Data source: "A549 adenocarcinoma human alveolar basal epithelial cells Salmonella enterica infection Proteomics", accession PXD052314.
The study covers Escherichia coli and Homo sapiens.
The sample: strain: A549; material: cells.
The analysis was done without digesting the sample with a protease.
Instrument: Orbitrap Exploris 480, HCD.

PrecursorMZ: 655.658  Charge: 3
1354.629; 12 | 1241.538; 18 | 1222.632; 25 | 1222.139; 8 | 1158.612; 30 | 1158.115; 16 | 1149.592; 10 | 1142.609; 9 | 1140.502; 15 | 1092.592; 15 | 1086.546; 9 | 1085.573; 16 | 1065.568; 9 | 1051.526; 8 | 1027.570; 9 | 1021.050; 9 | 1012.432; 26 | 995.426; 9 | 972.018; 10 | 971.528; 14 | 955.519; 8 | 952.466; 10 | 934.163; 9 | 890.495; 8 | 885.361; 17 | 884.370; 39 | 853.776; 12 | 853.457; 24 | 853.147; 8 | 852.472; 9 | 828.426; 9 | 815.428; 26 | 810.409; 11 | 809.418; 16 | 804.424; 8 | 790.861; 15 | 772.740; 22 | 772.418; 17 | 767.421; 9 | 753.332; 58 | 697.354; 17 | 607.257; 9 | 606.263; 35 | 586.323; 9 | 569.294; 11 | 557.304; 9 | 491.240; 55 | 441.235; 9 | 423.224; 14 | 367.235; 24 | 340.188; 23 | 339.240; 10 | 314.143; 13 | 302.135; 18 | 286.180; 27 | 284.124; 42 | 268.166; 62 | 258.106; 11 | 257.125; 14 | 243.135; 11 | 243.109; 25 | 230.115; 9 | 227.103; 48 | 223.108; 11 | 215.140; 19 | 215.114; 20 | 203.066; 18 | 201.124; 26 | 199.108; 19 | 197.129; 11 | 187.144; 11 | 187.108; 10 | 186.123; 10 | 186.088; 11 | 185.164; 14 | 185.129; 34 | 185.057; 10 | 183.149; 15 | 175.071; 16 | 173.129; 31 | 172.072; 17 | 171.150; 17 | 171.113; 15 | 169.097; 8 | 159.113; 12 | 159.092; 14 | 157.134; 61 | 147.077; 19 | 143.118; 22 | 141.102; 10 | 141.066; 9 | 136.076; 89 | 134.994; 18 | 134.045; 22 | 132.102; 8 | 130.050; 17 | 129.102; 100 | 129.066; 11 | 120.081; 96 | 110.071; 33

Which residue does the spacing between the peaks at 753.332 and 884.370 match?
The interval measures 131.038 and matches methionine (M), residue mass 131.040.

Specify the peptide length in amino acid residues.
Peptide length = 17 residues.

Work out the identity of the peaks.
* 491.240 = y4
* 606.263 = y5 +D
* 753.332 = y6 +F
* 884.370 = y7 +M
* 1012.432 = y8 +Q
* 1140.502 = y9 +Q
* 1241.538 = y10 +T
* 1354.629 = y11 +L
* 790.861 = y13^2 +PE
* 185.129 = b2 +AL
* 286.180 = b3 +T
* 268.166 = b3-H2O
* 367.235 = b4-H2O
* 157.134 = a2
* 340.188 = int(PEL)
* 441.235 = int(PELT)
* 569.294 = int(PELTQ)
* 697.354 = int(PELTQQ)
* 120.081 = imm(F)

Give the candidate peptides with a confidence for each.
- ALTVPELTQQMFDARNM 99%

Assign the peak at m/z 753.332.
That peak, m/z 753.332, is y6: the last 6 residues (FDARNM), charge 1+.

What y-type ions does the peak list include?
y4, y5, y6, y7, y8, y9, y10, y11 and y13.

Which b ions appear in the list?
b2 and b3.